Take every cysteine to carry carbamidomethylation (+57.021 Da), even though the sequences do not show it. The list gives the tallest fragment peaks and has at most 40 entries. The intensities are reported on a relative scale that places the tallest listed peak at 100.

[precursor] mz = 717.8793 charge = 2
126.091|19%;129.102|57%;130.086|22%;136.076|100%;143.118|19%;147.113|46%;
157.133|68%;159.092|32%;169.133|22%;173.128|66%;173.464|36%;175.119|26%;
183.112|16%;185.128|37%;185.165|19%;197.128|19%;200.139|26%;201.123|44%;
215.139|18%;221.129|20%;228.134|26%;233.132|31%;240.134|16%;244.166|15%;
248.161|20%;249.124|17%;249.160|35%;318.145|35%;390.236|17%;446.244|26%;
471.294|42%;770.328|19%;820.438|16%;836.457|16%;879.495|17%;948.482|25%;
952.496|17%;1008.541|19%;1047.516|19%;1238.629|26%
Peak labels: y1 147.113, y2 248.161, y4 390.236, y8 836.457, b2 185.128, y1-H2O 129.102, y1-NH3 130.086, y5-H2O 471.294, a2 157.133
Candidate: ALEDGLM[Oxidation]SIVAATK (0.90)
Modified residues: oxidation on M7; Formula: C61H107N15O22S; Monoisotopic mass: 1433.7436 Da; Matched intensity: 28%; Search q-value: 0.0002; Observed mass: 1433.744 Da; Order not shown by the fragments: A1-L2, E3-L6, M7-V10

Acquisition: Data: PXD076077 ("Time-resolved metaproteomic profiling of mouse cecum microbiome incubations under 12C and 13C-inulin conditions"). Proteins were proteolysed with trypsin. Peptides were fragmented with HCD and the spectra were recorded on Orbitrap Fusion.